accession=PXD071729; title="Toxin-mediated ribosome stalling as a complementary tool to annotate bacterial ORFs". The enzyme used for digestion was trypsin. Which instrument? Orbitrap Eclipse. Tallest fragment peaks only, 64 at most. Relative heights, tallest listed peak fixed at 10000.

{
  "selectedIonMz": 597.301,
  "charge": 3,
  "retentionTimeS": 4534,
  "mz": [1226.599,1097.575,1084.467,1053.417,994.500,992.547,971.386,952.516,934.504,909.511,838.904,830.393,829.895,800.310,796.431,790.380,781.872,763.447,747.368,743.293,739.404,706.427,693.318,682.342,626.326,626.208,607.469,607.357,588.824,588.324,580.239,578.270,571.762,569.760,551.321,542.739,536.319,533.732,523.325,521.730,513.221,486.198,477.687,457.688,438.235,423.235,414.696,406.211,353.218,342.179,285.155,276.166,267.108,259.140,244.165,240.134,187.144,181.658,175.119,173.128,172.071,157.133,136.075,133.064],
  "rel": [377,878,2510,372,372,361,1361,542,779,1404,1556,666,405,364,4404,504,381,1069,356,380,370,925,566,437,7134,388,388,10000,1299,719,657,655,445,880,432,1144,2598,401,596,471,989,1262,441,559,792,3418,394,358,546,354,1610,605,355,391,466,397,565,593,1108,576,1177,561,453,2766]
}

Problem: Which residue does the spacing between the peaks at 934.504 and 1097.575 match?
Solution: Gap of 163.071 observed, consistent with residue mass 163.063 for tyrosine (Y).

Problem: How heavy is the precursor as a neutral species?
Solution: That works out to 1788.881 Da: (m/z − 1.00728) × 3.

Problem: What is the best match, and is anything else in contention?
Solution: LPSEHEYGNGVAIFTR
Estimated confidence: very strong, 99%

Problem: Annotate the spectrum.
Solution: immonium Y 136.075, y1 175.119, y2-NH3 259.140, int. EH 267.108, y2 276.166, int. NGVA 342.179, y3-NH3 406.211, y3 423.235, b10-H2O++ 533.732, y4 536.319, b10++ 542.739, int. PSEHE 580.239, y5 607.357, y12++ 682.342, b6 693.318, y6 706.427, y7 763.447, y14-NH3++ 781.872, y14++ 790.380, y15-H2O++ 829.895, y15-NH3++ 830.393, y15++ 838.904, y9 934.504, b10 1084.467, y10 1097.575
Probable second peptide in the scan: GNLIGIPGAPER [z=2] - b2 172.071, b3 285.155, y6 626.326, y8 796.431, y9 909.511